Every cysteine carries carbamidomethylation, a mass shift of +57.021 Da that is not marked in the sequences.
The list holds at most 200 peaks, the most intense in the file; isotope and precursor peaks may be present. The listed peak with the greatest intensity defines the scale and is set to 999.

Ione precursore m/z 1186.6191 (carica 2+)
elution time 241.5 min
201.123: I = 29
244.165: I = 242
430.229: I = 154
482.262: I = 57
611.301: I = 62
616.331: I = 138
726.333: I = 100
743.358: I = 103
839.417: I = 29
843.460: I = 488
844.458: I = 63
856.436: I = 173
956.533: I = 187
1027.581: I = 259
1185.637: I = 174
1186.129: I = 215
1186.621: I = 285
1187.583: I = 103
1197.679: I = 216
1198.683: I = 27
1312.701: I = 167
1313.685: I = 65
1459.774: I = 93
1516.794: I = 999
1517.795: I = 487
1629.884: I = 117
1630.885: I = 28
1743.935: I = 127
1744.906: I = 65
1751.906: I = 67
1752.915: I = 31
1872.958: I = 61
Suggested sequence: SLEGLENIGFDGLAIGGLSVGEPK (0.99)
Mods: none; Formula: C105H170N26O36; Monoisotopic mass: 2371.2271 Da; Intensity explained: 87%; Backbone bonds with an ion: 14 of 23; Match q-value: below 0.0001; Protein match: Queuine tRNA-ribosyltransferase (tgt, Q88PL7); Organism: Pseudomonas putida; Neutral mass: 2371.224 Da; Order taken from the database: S1-L2, E3-L5, G12-L13, G16-L18, S19-V20, G21-E22, P23-K24
Assignments:
y2 +PK 244.165
y4 +GE 430.229
y6 +SV 616.331
y9 +GGL 843.460
y10 +I 956.533
y11 +A 1027.581
y13 +GL 1197.679
y14 +D 1312.701
y15 +F 1459.774
y16 +G 1516.794
y17 +I 1629.884
y18 +N 1743.935
y19 +E 1872.958
b2 +SL 201.123
b7 743.358
b8 +I 856.436
b5-H2O 482.262
b6-H2O 611.301
b7-NH3 726.333
b8-NH3 839.417
p^2 1186.621
y9 M+1 844.458
y13 M+1 1198.683
y16 M+1 1517.795
y17 M+1 1630.885

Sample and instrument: Taxonomy: Pseudomonas putida KT2440. Sample details: strain: PaW85 (KT2440 isogenic); material: whole cells; genotype: wild type; medium: M9 glucose + casamino acids; time: mid-log phase. Protein cleavage by trypsin. Source instrument: LTQ Orbitrap XL.